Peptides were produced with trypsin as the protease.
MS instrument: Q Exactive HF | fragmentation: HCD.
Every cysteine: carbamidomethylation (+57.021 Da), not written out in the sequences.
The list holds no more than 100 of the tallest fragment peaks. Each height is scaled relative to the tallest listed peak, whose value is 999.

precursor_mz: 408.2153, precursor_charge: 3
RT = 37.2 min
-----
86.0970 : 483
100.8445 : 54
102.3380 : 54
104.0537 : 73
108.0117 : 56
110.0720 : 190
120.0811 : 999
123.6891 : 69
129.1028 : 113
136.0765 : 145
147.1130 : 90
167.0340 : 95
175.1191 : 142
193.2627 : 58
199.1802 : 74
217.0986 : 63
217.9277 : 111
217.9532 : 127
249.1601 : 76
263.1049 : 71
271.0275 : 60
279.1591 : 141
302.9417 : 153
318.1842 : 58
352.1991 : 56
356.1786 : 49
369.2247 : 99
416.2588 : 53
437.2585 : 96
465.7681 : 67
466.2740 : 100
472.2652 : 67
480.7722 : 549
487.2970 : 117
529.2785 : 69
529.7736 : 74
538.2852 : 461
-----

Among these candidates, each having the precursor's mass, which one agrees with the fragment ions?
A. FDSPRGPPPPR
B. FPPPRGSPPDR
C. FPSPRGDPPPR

The answer is A, FDSPRGPPPPR. b and y ion matches: 7 for A, 2 for B and 4 for C.

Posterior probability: 0.99
Fragment ions:
120.08  immonium F
175.12  y1
263.10  b2
352.20  y3-NH3
369.22  y3
437.26  y8²⁺
466.27  y4
472.27  y9-NH3²⁺
480.77  y9²⁺
529.28  y10-H2O²⁺
529.77  y10-NH3²⁺
538.29  y10²⁺